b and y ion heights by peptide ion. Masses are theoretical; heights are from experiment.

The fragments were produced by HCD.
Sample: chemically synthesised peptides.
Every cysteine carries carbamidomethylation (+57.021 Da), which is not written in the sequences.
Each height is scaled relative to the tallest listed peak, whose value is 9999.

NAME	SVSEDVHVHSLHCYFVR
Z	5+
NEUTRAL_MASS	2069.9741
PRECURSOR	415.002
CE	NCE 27
175.119 ... 4199 = y1
187.108 ... 6298 = b2
274.187 ... 2500 = y2
372.679 ... 1700 = y5 2+
403.182 ... 400 = b4
406.866 ... 700 = y9 3+
421.256 ... 6801 = y3
441.208 ... 6298 = y6 2+
485.575 ... 9701 = y11 3+
497.750 ... 700 = y7 2+
518.598 ... 3300 = y12 3+
541.266 ... 2700 = y8 2+
556.940 ... 9999 = y13 3+
584.319 ... 5097 = y4
599.955 ... 3200 = y14 3+
609.795 ... 7699 = y9 2+
628.965 ... 1999 = y15 3+
659.330 ... 6601 = y10 2+
727.859 ... 3000 = y11 2+
744.350 ... 8500 = y5
754.337 ... 300 = b7
834.907 ... 700 = y13 2+
881.409 ... 3200 = y6
899.428 ... 900 = y14 2+
994.493 ... 1000 = y7
1081.525 ... 1500 = y8
1218.584 ... 700 = y9

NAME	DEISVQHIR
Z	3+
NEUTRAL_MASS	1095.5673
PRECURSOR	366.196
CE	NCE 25
175.119 ... 800 = y1
213.135 ... 300 = y3 2+
245.077 ... 3798 = b2
277.164 ... 1100 = y4 2+
288.203 ... 1000 = y2
326.698 ... 2400 = y5 2+
370.214 ... 9999 = y6 2+
425.262 ... 2600 = y3
426.756 ... 6498 = y7 2+
491.277 ... 200 = y8 2+
553.320 ... 4399 = y4
652.389 ... 1800 = y5
739.421 ... 2800 = y6

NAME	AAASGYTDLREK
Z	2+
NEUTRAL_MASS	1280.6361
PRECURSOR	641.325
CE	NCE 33
143.081 ... 9999 = b2
147.113 ... 1700 = y1
214.119 ... 3999 = b3
276.155 ... 600 = y2
301.151 ... 1500 = b4
358.172 ... 800 = b5
381.211 ... 600 = y6 2+
432.257 ... 1500 = y3
462.743 ... 1200 = y7 2+
491.254 ... 2099 = y8 2+
521.235 ... 300 = b6
534.770 ... 7699 = y9 2+
545.341 ... 6699 = y4
570.288 ... 6498 = y10 2+
605.807 ... 2400 = y11 2+
660.367 ... 3300 = y5
737.310 ... 300 = b8
761.415 ... 7299 = y6
924.479 ... 3999 = y7
981.500 ... 8398 = y8
1006.495 ... 600 = b10
1068.532 ... 8598 = y9
1135.538 ... 500 = b11
1139.569 ... 3701 = y10

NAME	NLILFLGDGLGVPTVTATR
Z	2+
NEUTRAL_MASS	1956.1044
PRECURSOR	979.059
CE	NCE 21
175.119 ... 200 = y1
228.134 ... 600 = b2
276.167 ... 400 = y2
341.218 ... 1800 = b3
347.204 ... 600 = y3
448.251 ... 1400 = y4
454.302 ... 1500 = b4
547.320 ... 300 = y5
601.371 ... 1899 = b5
714.455 ... 1700 = b6
745.420 ... 9999 = y7
752.412 ... 200 = y15 2+
771.476 ... 400 = b7
808.954 ... 400 = y16 2+
844.489 ... 1300 = y8
865.496 ... 300 = y17 2+
886.503 ... 700 = b8
901.510 ... 5297 = y9
943.525 ... 1000 = b9
1014.594 ... 600 = y10
1056.609 ... 2099 = b10
1071.616 ... 1400 = y11
1113.630 ... 1000 = b11
1186.643 ... 1000 = y12
1212.699 ... 3200 = b12
1243.664 ... 3601 = y13
1356.748 ... 1400 = y14
1503.817 ... 1000 = y15
1509.868 ... 200 = b15
1616.901 ... 600 = y16

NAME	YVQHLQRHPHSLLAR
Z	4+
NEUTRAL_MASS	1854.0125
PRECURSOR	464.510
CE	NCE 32
175.119 ... 2291 = y1
246.156 ... 833 = y2
263.139 ... 1042 = b2
348.711 ... 3125 = y6 2+
359.240 ... 3542 = y3
397.238 ... 5834 = y7 2+
432.895 ... 208 = b10 3+
443.262 ... 625 = y11 3+
463.254 ... 625 = b7 2+
465.767 ... 208 = y8 2+
472.324 ... 2500 = y4
488.948 ... 6664 = y12 3+
531.634 ... 6459 = y13 3+
531.783 ... 1042 = b8 2+
543.818 ... 1042 = y9 2+
559.356 ... 9374 = y5
564.657 ... 9999 = y14 3+
607.847 ... 3542 = y10 2+
664.389 ... 7084 = y11 2+
696.415 ... 1666 = y6
732.918 ... 3542 = y12 2+
793.468 ... 1875 = y7
925.500 ... 417 = b7
930.527 ... 208 = y8
1062.559 ... 208 = b8

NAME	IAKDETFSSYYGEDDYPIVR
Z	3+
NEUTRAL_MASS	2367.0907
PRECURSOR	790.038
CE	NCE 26
175.119 ... 1000 = y1
185.128 ... 400 = b2
242.666 ... 800 = y4 2+
274.187 ... 600 = y2
324.197 ... 300 = y5 2+
387.271 ... 400 = y3
428.250 ... 200 = b4
446.724 ... 200 = b8 2+
484.324 ... 6000 = y4
490.240 ... 200 = b9 2+
532.256 ... 200 = y9 2+
557.293 ... 500 = b5
571.772 ... 200 = b10 2+
613.788 ... 1700 = y10 2+
647.388 ... 3701 = y5
653.304 ... 200 = b11 2+
658.341 ... 600 = b6
681.814 ... 200 = b12 2+
695.320 ... 400 = y11 2+
746.336 ... 300 = b13 2+
762.414 ... 2600 = y6
782.352 ... 200 = y13 2+
803.849 ... 300 = b14 2+
805.409 ... 1000 = b7
861.362 ... 300 = b15 2+
877.441 ... 4399 = y7
892.441 ... 700 = b8
979.473 ... 1700 = b9
1006.484 ... 1999 = y8
1063.505 ... 9999 = y9
1092.492 ... 200 = y18 2+
1128.011 ... 100 = y19 2+
1142.536 ... 2600 = b10
1226.569 ... 3300 = y10
1305.600 ... 500 = b11
1362.621 ... 200 = b12
1389.632 ... 400 = y11
1476.664 ... 200 = y12

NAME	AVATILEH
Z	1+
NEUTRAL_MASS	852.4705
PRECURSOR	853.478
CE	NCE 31
156.077 ... 9999 = y1
171.113 ... 1600 = b2
242.150 ... 1300 = b3
285.119 ... 5497 = y2
343.198 ... 6601 = b4
398.203 ... 8197 = y3
456.282 ... 4399 = b5
511.287 ... 2099 = y4
569.366 ... 1200 = b6
612.335 ... 1500 = y5
683.372 ... 1400 = y6
698.408 ... 700 = b7

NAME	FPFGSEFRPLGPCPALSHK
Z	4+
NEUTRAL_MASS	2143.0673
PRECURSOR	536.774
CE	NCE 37
147.113 ... 1300 = y1
245.128 ... 3300 = b2
284.172 ... 2600 = y2
326.692 ... 1400 = y6 2+
371.204 ... 2600 = y3
392.197 ... 600 = b3
449.218 ... 400 = b4
484.288 ... 2500 = y4
484.735 ... 1500 = b8 2+
533.261 ... 500 = b9 2+
555.325 ... 2099 = y5
589.803 ... 900 = b10 2+
618.314 ... 9999 = b11 2+
652.378 ... 8398 = y6
665.293 ... 400 = b6
666.864 ... 200 = y12 2+
740.398 ... 500 = y13 2+
746.856 ... 300 = b13 2+
795.382 ... 300 = b14 2+
812.408 ... 400 = y7
848.435 ... 500 = y15 2+
876.946 ... 800 = y16 2+
909.461 ... 200 = y8
950.480 ... 400 = y17 2+
968.462 ... 500 = b8
1235.621 ... 400 = b11

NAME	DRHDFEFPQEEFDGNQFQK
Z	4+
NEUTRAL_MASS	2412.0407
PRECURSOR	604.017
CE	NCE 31
147.113 ... 3300 = y1
205.101 ... 200 = b3 2+
262.614 ... 600 = b4 2+
272.135 ... 400 = b2
275.171 ... 900 = y2
336.148 ... 500 = b5 2+
348.823 ... 200 = b8 3+
391.509 ... 300 = b9 3+
400.670 ... 3501 = b6 2+
409.194 ... 300 = b3
422.240 ... 1899 = y3
434.523 ... 300 = b10 3+
474.204 ... 7402 = b7 2+
492.233 ... 600 = y8 2+
522.730 ... 2300 = b8 2+
524.221 ... 1500 = b4
550.298 ... 1000 = y4
586.760 ... 4299 = b9 2+
651.281 ... 3601 = b10 2+
664.341 ... 800 = y5
671.290 ... 700 = b5
715.802 ... 2800 = b11 2+
721.363 ... 4199 = y6
800.332 ... 4399 = b6
836.390 ... 5297 = y7
846.850 ... 300 = b13 2+
932.382 ... 400 = b15 2+
947.401 ... 9999 = b7
983.458 ... 3401 = y8
996.411 ... 300 = b16 2+
1112.501 ... 500 = y9
1172.512 ... 400 = b9
1241.543 ... 300 = y10

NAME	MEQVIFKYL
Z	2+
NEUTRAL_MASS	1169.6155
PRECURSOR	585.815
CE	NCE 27
132.102 ... 1600 = y1
261.090 ... 6899 = b2
295.165 ... 4699 = y2
342.210 ... 700 = y5 2+
389.149 ... 9999 = b3
423.260 ... 5898 = y3
438.736 ... 200 = b7 2+
455.773 ... 800 = y7 2+
488.217 ... 5200 = b4
520.268 ... 500 = b8 2+
570.329 ... 7402 = y4
601.301 ... 2600 = b5
683.413 ... 6401 = y5
748.370 ... 1600 = b6
782.481 ... 4799 = y6
876.465 ... 600 = b7
910.540 ... 4299 = y7

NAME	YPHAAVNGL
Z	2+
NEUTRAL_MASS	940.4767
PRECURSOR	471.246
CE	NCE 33
132.102 ... 9999 = y1
189.123 ... 6801 = y2
261.123 ... 1000 = b2
270.632 ... 500 = b5 2+
303.166 ... 400 = y3
377.188 ... 4199 = b7 2+
398.182 ... 3100 = b3
405.698 ... 300 = b8 2+
469.219 ... 3200 = b4
540.257 ... 6201 = b5
639.325 ... 4899 = b6
681.368 ... 100 = y7
753.368 ... 1100 = b7
810.389 ... 1700 = b8

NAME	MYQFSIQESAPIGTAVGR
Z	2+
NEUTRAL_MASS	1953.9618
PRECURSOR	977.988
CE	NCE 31
175.119 ... 800 = y1
232.140 ... 1999 = y2
295.111 ... 1800 = b2
331.209 ... 700 = y3
402.246 ... 1400 = y4
423.170 ... 5097 = b3
503.294 ... 700 = y5
560.315 ... 2600 = y6
570.238 ... 1000 = b4
657.270 ... 600 = b5
673.399 ... 400 = y7
770.452 ... 9901 = y8
841.489 ... 3300 = y9
928.521 ... 6699 = y10
1057.564 ... 6201 = y11
1185.622 ... 9999 = y12
1298.706 ... 4099 = y13
1385.738 ... 5497 = y14
1532.807 ... 3601 = y15
1660.865 ... 400 = y16

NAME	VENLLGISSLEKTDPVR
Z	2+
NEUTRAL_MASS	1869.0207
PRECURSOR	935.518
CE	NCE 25
343.161 ... 1999 = b3
371.240 ... 9999 = y3
456.245 ... 1999 = b4
821.462 ... 3999 = y15 2+
1131.600 ... 6000 = y10
1301.706 ... 7997 = y12
1414.790 ... 1999 = y13
1499.795 ... 6000 = b14